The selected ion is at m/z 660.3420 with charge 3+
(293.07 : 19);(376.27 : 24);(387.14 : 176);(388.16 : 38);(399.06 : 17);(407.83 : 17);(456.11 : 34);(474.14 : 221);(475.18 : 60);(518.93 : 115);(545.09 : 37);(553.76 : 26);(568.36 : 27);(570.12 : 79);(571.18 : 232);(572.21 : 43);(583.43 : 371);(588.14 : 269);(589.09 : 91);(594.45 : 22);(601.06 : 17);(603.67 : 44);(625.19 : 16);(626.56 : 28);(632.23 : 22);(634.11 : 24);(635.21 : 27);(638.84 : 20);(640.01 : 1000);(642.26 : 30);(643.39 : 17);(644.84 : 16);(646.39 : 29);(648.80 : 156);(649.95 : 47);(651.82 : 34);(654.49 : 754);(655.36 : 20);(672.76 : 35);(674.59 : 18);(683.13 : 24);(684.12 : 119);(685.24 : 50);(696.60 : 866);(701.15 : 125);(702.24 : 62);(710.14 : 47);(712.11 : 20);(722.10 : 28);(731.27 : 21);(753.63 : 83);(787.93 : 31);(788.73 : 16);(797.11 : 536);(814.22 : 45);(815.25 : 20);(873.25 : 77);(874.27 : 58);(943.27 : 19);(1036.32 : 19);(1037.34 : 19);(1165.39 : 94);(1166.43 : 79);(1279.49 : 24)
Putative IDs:
* (+229.16)-FSVFYYEILNSPDR | high, 99%
Molecular formula: C91[13C]4H136N19[15N]O26; Calculated mass: 1978.0039 Da; Matched intensity: 86%; Cleavages seen: 8 of 13; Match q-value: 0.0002
Fragment matches:
387.14 y_3
388.16 y_3 isotope
456.11 y_4-H2O
474.14 y_4
475.18 y_4 isotope
518.93 b_6^2
553.76 y_9^2
570.12 y_5-H2O
571.18 y_5-NH3
572.21 y_5-NH3 isotope
583.43 b_7^2
588.14 y_5
589.09 y_5 isotope
635.21 y_10^2
640.01 b_8^2
654.49 parent-H2O^3
683.13 y_6-H2O
684.12 y_6-NH3
685.24 y_6-NH3 isotope
696.60 b_9^2
701.15 y_6
702.24 y_6 isotope
710.14 b_4
753.63 b_10^2
787.93 b_11-H2O^2
797.11 b_11^2
814.22 y_7
815.25 y_7 isotope
873.25 b_5
943.27 y_8
1165.39 b_7
1166.43 b_7 isotope

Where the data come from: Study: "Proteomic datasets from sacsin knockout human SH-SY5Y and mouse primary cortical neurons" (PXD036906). The material is from Mus musculus. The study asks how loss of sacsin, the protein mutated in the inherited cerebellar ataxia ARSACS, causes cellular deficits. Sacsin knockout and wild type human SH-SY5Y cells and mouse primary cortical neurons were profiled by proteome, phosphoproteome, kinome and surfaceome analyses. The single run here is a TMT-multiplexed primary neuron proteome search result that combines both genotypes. Digestion: trypsin. Precursor fragmentation: CID. The fragment scans are low resolution (about ±0.5 m/z).